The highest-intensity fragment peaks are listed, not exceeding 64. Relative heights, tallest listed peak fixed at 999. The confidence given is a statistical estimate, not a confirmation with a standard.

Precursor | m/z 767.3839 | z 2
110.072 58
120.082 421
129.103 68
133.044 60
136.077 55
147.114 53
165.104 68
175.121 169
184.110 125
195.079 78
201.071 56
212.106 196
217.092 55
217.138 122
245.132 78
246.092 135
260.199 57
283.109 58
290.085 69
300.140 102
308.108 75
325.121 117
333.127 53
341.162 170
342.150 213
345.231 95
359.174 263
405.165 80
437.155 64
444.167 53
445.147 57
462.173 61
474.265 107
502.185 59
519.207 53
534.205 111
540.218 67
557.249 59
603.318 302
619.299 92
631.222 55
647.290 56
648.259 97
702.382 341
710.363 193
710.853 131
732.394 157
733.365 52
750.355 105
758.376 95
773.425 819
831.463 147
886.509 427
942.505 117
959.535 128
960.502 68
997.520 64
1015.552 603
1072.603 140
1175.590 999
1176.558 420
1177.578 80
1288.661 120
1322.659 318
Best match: NPFC[+57.0215]EIAVEEAVR
Confidence in the match: confident, 99%
Alternatives: none
Elemental formula: C66H104N18O22S | Monoisotopic mass: 1532.7293 Da | Source protein: Electron transfer flavoprotein subunit beta (ETFB, P38117) | Location: 39-51 | Protein's organism: Homo sapiens | Precursor neutral mass: 1532.753 Da | Specificity: one end was not made by the enzyme
Peak identities: 1175.590 y10, 773.425 y7, 1015.552 y9, 886.509 y8, 120.082 imm(F), 702.382 y6, 1322.659 y11, 603.318 y5, 359.174 b3, 342.150 b3-NH3, 212.106 b2, 710.363 y12(2+), 341.162 b3-H2O, 175.121 y1, 184.110 a2, 217.138 int PF-CO, 534.205 int PFC[+57.0215]E, 648.259 b5, 758.376 precursor-H2O(2+), 345.231 y3, 405.165 int PFC[+57.0215], 195.079 b2-NH3, 245.132 int PF, 308.108 int FC[+57.0215], 290.085 int C[+57.0215]E, 437.155 int FC[+57.0215]E, 133.044 imm(C(cam)), 502.185 b4-NH3, 647.290 int PFC[+57.0215]EI, 631.222 b5-NH3, 519.207 b4

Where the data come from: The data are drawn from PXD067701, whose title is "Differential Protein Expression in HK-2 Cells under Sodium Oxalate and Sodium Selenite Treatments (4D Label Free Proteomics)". The sample analysed here came from Homo sapiens. Conditions of this sample: strain: HK-2; material: cells; treatment: sodium oxalate. Digestion: trypsin. Spectra were recorded on Q Exactive using HCD fragmentation.